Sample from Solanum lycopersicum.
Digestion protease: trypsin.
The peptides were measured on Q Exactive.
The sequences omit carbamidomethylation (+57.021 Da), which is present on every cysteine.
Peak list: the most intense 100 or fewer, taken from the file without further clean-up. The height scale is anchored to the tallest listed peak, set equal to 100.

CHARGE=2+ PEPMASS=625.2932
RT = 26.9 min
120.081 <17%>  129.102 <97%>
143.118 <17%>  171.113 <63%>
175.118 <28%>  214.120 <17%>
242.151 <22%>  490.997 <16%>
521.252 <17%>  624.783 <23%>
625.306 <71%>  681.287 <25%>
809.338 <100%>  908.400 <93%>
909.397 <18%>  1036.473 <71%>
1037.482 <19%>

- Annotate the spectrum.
  175.118 = y1 +R, 521.252 = y4 +CSV, 681.287 = y5 +C, 809.338 = y6 +Q, 908.400 = y7 +V, 1036.473 = y9 +GA, 214.120 = b2 +VN, 143.118 = int(AV-CO), 171.113 = int(AV), 909.397 = y7 iso1, 1037.482 = y9 iso1

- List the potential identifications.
  VNGAVQCCSVR
Posterior probability: 99%